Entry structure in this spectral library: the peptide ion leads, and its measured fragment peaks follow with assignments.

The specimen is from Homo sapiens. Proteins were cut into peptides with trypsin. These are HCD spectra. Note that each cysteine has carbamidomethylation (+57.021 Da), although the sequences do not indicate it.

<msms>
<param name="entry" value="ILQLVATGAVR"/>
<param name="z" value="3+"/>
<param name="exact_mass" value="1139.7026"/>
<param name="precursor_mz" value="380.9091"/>
<masses>402.247 355.234 503.292 574.329 242.150 199.180 655.387 556.321 768.474 468.317 175.119 480.245 345.224 227.175 120.081 129.103 214.155 278.663 237.160 333.176 197.129 439.763 130.086 384.232 147.113 166.123 225.125 274.188 555.877 287.963 282.183 323.205 328.199 415.434 245.310 173.092 221.043 299.845 196.145 252.151</masses>
<heights>9999 8861 8329 5805 4509 4148 4069 3772 3286 2783 2556 2534 1551 1448 1350 1297 1167 1136 1128 1052 978 973 924 890 807 784 757 697 690 664 644 641 632 616 574 564 559 559 547 528</heights>
<annotation>"y4" "b3" "y5" "y6" "int(LQ)" "a2" "y7-H2O" "y6-H2O" "y8-H2O" "b4" "y1" "" "y3" "b2" "" "" "int(LQ-CO)" "y6-H2O++" "" "" "" "" "" "y4-H2O" "" "" "" "y2" "" "" "" "" "y3-NH3" "" "" "int(AT)" "" "" "" "y5++"</annotation>
</msms>
P(correct): 99%